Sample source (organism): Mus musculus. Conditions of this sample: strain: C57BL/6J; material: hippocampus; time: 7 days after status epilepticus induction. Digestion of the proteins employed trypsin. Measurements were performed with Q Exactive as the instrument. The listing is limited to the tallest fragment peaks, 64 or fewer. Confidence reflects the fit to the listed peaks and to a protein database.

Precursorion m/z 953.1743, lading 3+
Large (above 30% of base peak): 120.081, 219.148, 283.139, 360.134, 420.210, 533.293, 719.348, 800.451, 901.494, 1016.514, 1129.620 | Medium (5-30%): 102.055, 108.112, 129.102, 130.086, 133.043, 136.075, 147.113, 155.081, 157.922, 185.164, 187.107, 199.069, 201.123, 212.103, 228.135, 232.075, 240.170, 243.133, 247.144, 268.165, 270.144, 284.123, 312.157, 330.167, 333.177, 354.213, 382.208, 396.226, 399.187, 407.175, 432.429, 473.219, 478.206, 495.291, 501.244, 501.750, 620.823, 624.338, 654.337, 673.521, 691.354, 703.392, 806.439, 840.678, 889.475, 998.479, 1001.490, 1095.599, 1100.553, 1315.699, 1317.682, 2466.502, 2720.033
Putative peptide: FVC(+57.02)AQLPNAVLESISVIDTPGILSGEK
Posterior probability: 99%
Calculated mass: 2856.4943 Da
Precursor mass error: +2.4 ppm
Bonds covered: 16 of 26
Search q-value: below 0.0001
Protein match: EH domain-containing protein 3 (Ehd3, Q9QXY6)
Protein positions: 136-162
Taxon: Mus musculus
Neutral mass: 2856.501 Da
Residues the ladder does not order: F1-V2, Q5-L6, P7-A9, L11-I14, S15-V16, G21-I22, G25-E26
Peak assignments:
m/z 800.451: y8
m/z 719.348: b6
m/z 120.081: imm F
m/z 360.134: int(C(+57.02)AQ)
m/z 420.210: y4
m/z 1129.620: y11
m/z 283.139: int(PNA)
m/z 1016.514: y10
m/z 901.494: y9
m/z 533.293: y5
m/z 219.148: a2
m/z 155.081: int(PG)
m/z 133.043: imm C(cam)
m/z 212.103: int(PN)
m/z 407.175: b3
m/z 382.208: int(PNAV)
m/z 243.133: int(LE)
m/z 147.113: y1
m/z 1001.490: b9
m/z 268.165: int(PGI)
m/z 312.157: int(LES-H2O)
m/z 1315.699: y13
m/z 1100.553: b10
m/z 624.338: int(PNAVLE)
m/z 232.075: int(C(+57.02)A)
m/z 247.144: b2
m/z 703.392: y7
m/z 102.055: imm E
m/z 129.102: y1-H2O
m/z 333.177: y3
m/z 130.086: y1-NH3
m/z 187.107: int(SV)
m/z 495.291: int(PNAVL)
m/z 201.123: int(SI)
m/z 473.219: int(C(+57.02)AQL)
m/z 478.206: b4
m/z 330.167: int(LES)
m/z 396.226: int(LPNA)